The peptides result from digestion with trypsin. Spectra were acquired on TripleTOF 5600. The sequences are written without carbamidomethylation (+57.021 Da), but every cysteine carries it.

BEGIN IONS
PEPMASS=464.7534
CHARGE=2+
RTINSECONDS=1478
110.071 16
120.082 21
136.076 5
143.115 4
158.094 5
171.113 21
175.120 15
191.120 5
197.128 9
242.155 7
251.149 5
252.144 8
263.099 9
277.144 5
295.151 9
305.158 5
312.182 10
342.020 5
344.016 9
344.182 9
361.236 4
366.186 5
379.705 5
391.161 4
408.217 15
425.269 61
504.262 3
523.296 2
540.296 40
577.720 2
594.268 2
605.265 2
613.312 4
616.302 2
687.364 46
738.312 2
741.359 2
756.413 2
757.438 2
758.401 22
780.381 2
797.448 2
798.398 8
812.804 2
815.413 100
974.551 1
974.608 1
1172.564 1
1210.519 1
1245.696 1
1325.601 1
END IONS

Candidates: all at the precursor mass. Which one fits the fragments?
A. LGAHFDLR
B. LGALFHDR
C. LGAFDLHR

Best fit: C
Ion types: b and y; matched: 8 for A, 8 for B and 11 for C.

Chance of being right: 99%
Ion assignments:
- Imm-H, 110.071
- Imm-F, 120.082
- y1-NH3, 158.094
- b2, 171.113
- y1, 175.120
- b3, 242.155
- y2-NH3, 295.151
- y2, 312.182
- y5(2+), 344.182
- y6(2+), 379.705
- y7(2+), 408.217
- y3, 425.269
- y4, 540.296
- y5, 687.364
- y6-NH3, 741.359
- y6, 758.401
- y7-NH3, 798.398
- y7, 815.413